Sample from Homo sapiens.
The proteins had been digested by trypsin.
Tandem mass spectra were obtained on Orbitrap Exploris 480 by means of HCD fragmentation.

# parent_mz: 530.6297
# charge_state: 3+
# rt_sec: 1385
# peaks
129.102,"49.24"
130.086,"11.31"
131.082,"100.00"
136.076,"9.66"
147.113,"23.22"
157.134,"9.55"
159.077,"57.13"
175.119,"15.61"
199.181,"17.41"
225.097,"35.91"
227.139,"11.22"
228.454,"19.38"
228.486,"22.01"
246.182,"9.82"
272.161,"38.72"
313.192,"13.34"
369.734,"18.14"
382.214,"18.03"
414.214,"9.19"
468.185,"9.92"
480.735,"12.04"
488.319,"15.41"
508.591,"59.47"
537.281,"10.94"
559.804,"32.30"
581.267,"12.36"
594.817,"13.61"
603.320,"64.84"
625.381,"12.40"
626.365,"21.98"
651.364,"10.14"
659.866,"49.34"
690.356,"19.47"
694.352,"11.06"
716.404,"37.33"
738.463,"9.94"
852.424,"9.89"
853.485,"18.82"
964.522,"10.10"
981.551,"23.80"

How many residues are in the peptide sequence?
Peptide length = 14 residues.

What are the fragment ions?
131.082 a2, 603.320 y10^2, 159.077 b2, 659.866 y11^2, 129.102 y1-H2O, 272.161 b3, 716.404 y12^2, 225.097 int SH, 559.804 y9^2, 981.551 y8, 147.113 y1, 853.485 y7, 369.734 y6^2, 488.319 y4, 594.817 y10-NH3^2, 313.192 y5^2, 625.381 y5, 130.086 y1-NH3, 964.522 y8-NH3, 738.463 y6, 468.185 int SHQD, 852.424 b8, 246.182 y2

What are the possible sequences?
SALLSHQDIHNKVK
ID confidence: 0.99
Not ruled out: n/a

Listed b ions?
b2, b3 and b8.